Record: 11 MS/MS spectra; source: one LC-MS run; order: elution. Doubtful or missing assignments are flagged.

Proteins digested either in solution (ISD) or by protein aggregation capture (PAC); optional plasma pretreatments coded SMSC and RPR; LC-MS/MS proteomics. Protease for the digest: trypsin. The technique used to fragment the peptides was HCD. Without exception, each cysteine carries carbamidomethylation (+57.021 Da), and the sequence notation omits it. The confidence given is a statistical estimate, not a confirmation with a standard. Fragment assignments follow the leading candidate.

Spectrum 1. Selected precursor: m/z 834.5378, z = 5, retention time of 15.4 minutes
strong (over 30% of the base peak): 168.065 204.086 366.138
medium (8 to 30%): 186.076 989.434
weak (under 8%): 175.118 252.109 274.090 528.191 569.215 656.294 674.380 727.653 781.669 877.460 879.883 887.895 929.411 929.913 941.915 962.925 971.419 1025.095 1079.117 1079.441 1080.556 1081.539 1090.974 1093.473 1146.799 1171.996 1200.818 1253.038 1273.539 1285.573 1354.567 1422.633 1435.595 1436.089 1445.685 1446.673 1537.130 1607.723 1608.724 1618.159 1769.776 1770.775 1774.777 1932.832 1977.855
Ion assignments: 175.118: y1, 656.294: y5, 1285.573: y11, 1422.633: y12, 252.109: b2, 168.065: HexNAc-2H2O, 186.076: HexNAc-H2O, 204.086: HexNAc, 366.138: HexHexNAc, 528.191: Hex2HexNAc, 727.653: Y2+++, 781.669: Y3+++, 887.895: Y0++, 989.434: Y1++, 1090.974: Y2++, 1171.996: Y3++, 1774.777: Y0, 1977.855: Y1
Plausible peptides:
  N(+2393.87)HTHGACLVECPSHR	very likely, 90%
Modifications: an N-glycan of composition HexNAc7Hex6 on N1; Monoisotopic mass: 4167.6513 Da; Share of listed intensity explained: 78%; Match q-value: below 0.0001; Measured neutral mass: 4167.653 Da; Order not fixed by the main ion series: N1-H2, G5-E10, C11-H14

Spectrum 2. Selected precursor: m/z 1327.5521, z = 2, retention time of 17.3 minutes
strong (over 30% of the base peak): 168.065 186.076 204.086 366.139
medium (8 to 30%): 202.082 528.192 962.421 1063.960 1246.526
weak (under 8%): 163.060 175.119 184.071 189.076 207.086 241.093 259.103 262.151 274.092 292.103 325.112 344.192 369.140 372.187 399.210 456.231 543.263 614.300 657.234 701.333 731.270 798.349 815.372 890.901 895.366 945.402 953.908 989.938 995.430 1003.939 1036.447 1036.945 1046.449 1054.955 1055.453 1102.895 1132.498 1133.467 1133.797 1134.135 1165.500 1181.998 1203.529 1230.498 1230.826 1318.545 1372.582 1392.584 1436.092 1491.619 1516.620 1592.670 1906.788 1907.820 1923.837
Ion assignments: 175.119: y1, 262.151: y2, 399.210: y3, 456.231: y4, 543.263: y5, 614.300: y6, 701.333: y7, 815.372: y8, 202.082: b2, 259.103: b3, 372.187: b4, 995.430: b9, 798.349: y8-NH3, 184.071: b2-H2O, 241.093: b3-H2O, 344.192: a4, 168.065: HexNAc-2H2O, 186.076: HexNAc-H2O, 204.086: HexNAc, 366.139: HexHexNAc, 528.192: Hex2HexNAc, 962.421: Y0++, 1063.960: Y1++, 1165.500: Y2++, 1246.526: Y3++, 1923.837: Y0
Plausible peptides:
  NSGLYTCQANNSASGHSR carrying about 730 Da of N-glycan of unsettled composition	very likely, 90%
Measured neutral mass: 2653.090 Da

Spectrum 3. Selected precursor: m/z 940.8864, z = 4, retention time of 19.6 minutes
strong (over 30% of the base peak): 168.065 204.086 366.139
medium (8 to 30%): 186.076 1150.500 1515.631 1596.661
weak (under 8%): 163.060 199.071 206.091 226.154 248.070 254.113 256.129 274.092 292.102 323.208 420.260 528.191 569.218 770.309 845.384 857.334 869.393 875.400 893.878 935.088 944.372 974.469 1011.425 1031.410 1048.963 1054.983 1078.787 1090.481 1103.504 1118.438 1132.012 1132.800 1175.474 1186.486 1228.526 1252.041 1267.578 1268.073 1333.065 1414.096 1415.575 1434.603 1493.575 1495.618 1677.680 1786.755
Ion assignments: none made
Plausible peptides: no reliable match
Measured neutral mass: 3759.516 Da

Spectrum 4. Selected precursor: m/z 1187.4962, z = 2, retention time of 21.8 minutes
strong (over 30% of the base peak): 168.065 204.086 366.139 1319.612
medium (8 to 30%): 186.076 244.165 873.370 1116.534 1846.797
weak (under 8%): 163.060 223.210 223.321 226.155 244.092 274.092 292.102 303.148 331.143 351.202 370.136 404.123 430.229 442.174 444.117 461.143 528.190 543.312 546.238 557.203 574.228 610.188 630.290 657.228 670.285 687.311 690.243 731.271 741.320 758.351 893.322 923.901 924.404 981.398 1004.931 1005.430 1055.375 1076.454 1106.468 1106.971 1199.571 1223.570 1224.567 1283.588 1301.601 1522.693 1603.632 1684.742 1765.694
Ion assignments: 244.165: y2, 430.229: y4, 543.312: y5, 244.092: b2, 404.123: b3, 461.143: b4, 574.228: b5, 687.311: b6, 758.351: b7, 873.370: b8, 226.155: y2-H2O, 444.117: b4-NH3, 557.203: b5-NH3, 670.285: b6-NH3, 741.320: b7-NH3, 168.065: HexNAc-2H2O, 186.076: HexNAc-H2O, 204.086: HexNAc, 366.139: HexHexNAc, 528.190: Hex2HexNAc, 923.901: Y4++, 1004.931: Y5++, 1116.534: Y0, 1319.612: Y1, 1522.693: Y2, 1684.742: Y3, 1846.797: Y4, 331.143: int(CGI), 924.404: Y4++ 13C, 1005.430: Y5++ 13C
Plausible peptides:
  NECGILADPK carrying about 1257 Da of N-glycan of unsettled composition	very likely, 90%
Measured neutral mass: 2372.978 Da

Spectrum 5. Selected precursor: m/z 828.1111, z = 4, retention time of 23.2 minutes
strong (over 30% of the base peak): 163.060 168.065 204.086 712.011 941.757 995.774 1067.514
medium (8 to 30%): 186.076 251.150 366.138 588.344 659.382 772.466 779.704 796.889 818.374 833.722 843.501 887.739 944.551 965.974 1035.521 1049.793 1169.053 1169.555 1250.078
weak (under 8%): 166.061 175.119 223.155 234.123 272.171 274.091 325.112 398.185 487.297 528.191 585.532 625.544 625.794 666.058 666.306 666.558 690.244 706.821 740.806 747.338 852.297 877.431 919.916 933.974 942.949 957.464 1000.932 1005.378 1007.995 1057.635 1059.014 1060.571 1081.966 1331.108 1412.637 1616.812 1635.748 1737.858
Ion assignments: 175.119: y1, 272.171: y2, 487.297: y4, 588.344: y5, 659.382: y6, 772.466: y7, 843.501: y8, 944.551: y9, 1057.635: y10, 251.150: b2, 398.185: b3, 1616.812: y15-CH4SO, 223.155: a2, 168.065: HexNAc-2H2O, 186.076: HexNAc-H2O, 204.086: HexNAc, 366.138: HexHexNAc, 528.191: Hex2HexNAc, 625.544: Y3++++, 666.058: Y4++++, 712.011: Y1+++, 779.704: Y2+++, 833.722: Y3+++, 887.739: Y4+++, 941.757: Y5+++, 965.974: Y0++, 1067.514: Y1++, 1169.053: Y2++, 1250.078: Y3++, 1331.108: Y4++, 625.794: Y3++++ 13C, 666.306: Y4++++ 13C, 666.558: Y4++++ 13C2, 1169.555: Y2++ 13C
Plausible peptides:
  IHM(+15.99)DCSN(+1378.48)LTALATSKPR	very likely, 90%
Modifications: oxidation on M3 and an N-glycan of composition HexNAc2Hex6 on N7; Monoisotopic mass: 3308.4158 Da; Share of listed intensity explained: 67%; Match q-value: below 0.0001; Measured neutral mass: 3308.415 Da; Order not fixed by the main ion series: I1-H2, D4-N7, S14-K15

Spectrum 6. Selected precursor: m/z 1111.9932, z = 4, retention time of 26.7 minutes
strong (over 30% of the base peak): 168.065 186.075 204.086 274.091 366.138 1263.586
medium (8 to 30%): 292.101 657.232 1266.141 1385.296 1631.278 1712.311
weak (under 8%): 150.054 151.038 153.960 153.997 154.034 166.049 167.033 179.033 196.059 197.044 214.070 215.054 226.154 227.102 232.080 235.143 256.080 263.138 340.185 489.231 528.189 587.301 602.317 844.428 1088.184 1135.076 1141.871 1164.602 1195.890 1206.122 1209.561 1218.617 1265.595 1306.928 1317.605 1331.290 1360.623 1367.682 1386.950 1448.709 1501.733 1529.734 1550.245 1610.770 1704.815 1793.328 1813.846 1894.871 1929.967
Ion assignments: 587.301: y5, 1501.733: y14, 263.138: b2, 489.231: b4, 602.317: b5, 235.143: a2, 168.065: HexNAc-2H2O, 186.075: HexNAc-H2O, 204.086: HexNAc, 274.091: NeuAc-H2O, 292.101: NeuAc, 366.138: HexHexNAc, 528.189: Hex2HexNAc, 657.232: HexHexNAcNeuAc, 844.428: Y1+++, 1164.602: Y0++, 1266.141: Y1++, 1367.682: Y2++, 1448.709: Y3++, 1529.734: Y4++, 1610.770: Y5++, 226.154: int(PK), 227.102: int(PE), 340.185: int(PEL)
Plausible peptides:
  VYPELPKPSISSN(+2116.76)NSKPVEDK	very likely, 90%
Modifications: an N-glycan of composition HexNAc5Hex5NeuAc1 on N13; Monoisotopic mass: 4443.9573 Da; Share of listed intensity explained: 73%; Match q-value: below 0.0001; Measured neutral mass: 4443.944 Da; Order not fixed by the main ion series: V1-Y2, P3-E4, P6-K7, P8-K16, P17-K21

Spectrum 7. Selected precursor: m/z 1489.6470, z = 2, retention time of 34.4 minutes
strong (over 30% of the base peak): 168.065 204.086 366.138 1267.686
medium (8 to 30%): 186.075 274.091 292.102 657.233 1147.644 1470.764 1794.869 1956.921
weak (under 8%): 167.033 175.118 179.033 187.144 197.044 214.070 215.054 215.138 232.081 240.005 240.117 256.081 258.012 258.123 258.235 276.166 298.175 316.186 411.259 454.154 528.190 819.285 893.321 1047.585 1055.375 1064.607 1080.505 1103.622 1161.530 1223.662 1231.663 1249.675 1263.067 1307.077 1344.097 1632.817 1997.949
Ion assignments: 175.118: y1, 276.166: y2, 215.138: b2, 316.186: b3, 298.175: b3-H2O, 411.259: b4-H2O, 187.144: a2, 168.065: HexNAc-2H2O, 186.075: HexNAc-H2O, 204.086: HexNAc, 274.091: NeuAc-H2O, 292.102: NeuAc, 366.138: HexHexNAc, 528.190: Hex2HexNAc, 657.233: HexHexNAcNeuAc, 1064.607: Y0, 1267.686: Y1, 1470.764: Y2, 1632.817: Y3, 1794.869: Y4, 1956.921: Y5
Plausible peptides:
  TLTLFN(+1913.68)VTR	very likely, 90%
Modifications: an N-glycan of composition HexNAc4Hex5NeuAc1 on N6; Monoisotopic mass: 2977.2796 Da; Share of listed intensity explained: 87%; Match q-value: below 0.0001; Measured neutral mass: 2977.279 Da; Order not fixed by the main ion series: T1-L2, L4-V7

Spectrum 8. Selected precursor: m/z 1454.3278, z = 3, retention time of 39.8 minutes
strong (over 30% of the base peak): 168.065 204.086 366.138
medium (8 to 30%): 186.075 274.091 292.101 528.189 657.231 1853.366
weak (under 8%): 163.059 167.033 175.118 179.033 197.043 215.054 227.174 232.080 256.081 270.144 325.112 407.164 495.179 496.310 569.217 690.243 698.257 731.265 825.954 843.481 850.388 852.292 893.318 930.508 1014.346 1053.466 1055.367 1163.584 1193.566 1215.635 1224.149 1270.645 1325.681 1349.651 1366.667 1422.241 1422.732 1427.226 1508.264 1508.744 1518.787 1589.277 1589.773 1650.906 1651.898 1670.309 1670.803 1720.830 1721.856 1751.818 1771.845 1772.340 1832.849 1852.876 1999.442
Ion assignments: 850.388: y8, 1163.584: y11, 227.174: b2, 843.481: b8, 930.508: b9, 496.310: b5-H2O, 168.065: HexNAc-2H2O, 186.075: HexNAc-H2O, 204.086: HexNAc, 274.091: NeuAc-H2O, 292.101: NeuAc, 366.138: HexHexNAc, 528.189: Hex2HexNAc, 657.231: HexHexNAcNeuAc, 1224.149: Y0++, 1325.681: Y1++, 1427.226: Y2++, 1589.277: Y4++, 1670.309: Y5++, 1589.773: Y4++ 13C, 1670.803: Y5++ 13C
Plausible peptides:
  LLISSLSESPASVSILSQADN(+1913.68)TSK	very likely, 90%
Modifications: an N-glycan of composition HexNAc4Hex5NeuAc1 on N21; Monoisotopic mass: 4359.9573 Da; Share of listed intensity explained: 75%; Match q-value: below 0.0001; Measured neutral mass: 4359.962 Da; Order not fixed by the main ion series: I3-E8, P10-V13, S14-L16, S17-K24

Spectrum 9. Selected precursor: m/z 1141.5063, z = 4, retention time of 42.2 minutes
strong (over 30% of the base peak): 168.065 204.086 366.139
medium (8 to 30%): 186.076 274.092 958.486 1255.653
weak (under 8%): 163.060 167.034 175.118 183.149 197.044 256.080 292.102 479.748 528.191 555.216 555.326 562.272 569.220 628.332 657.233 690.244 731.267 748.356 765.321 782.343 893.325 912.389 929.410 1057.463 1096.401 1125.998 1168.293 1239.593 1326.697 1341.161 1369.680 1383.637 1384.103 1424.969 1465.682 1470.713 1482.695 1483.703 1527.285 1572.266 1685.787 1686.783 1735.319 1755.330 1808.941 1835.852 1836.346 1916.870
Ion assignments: 175.118: y1, 562.272: y5, 748.356: y6, 958.486: y8, 479.748: y8++, 1255.653: y11, 628.332: y11++, 1326.697: y12, 1808.941: y17, 555.216: b5, 782.343: b7, 929.410: b8, 1482.695: b14, 765.321: b7-NH3, 912.389: b8-NH3, 168.065: HexNAc-2H2O, 186.076: HexNAc-H2O, 204.086: HexNAc, 366.139: HexHexNAc, 528.191: Hex2HexNAc, 1470.713: Y1++, 1572.266: Y2++, 1483.703: b14 13C
Plausible peptides:
  NPNNDQVFPNGTLAPSIPIWGGSWR carrying about 1826 Da of N-glycan of unsettled composition	very likely, 90%
Measured neutral mass: 4561.996 Da

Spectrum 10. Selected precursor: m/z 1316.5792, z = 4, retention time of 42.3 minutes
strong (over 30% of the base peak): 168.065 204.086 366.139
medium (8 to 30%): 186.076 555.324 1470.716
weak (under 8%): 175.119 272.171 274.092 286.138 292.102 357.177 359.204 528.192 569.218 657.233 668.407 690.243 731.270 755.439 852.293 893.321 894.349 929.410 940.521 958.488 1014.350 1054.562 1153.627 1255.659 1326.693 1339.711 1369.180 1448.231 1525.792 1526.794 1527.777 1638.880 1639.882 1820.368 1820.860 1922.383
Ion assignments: none made
Plausible peptides: not identified
Measured neutral mass: 5262.288 Da

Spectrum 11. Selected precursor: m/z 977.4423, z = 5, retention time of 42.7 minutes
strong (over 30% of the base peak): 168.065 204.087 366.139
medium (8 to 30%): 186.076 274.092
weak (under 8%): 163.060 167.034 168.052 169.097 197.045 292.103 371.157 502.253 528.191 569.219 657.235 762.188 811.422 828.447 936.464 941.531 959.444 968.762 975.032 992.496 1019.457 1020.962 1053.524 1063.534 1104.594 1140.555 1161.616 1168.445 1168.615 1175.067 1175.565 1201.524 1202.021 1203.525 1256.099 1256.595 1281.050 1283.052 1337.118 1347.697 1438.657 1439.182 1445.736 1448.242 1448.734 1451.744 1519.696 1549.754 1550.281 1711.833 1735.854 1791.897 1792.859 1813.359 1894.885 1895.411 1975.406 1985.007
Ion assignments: 502.253: b5, 828.447: b8, 941.531: b9, 1104.594: b10, 1161.616: b11, 371.157: b4-H2O, 811.422: b8-NH3, 168.065: HexNAc-2H2O, 186.076: HexNAc-H2O, 204.087: HexNAc, 366.139: HexHexNAc, 528.191: Hex2HexNAc, 1448.242: Y1++, 1711.833: Y4++, 1792.859: Y5++, 169.097: int(AP), 1448.734: Y1++ 13C
Plausible peptides:
  SDSVILNVLYGPDAPTISPLNTSYR, glycosylated (about 2191 Da of glycan, composition uncertain)	very likely, 90%
Measured neutral mass: 4882.175 Da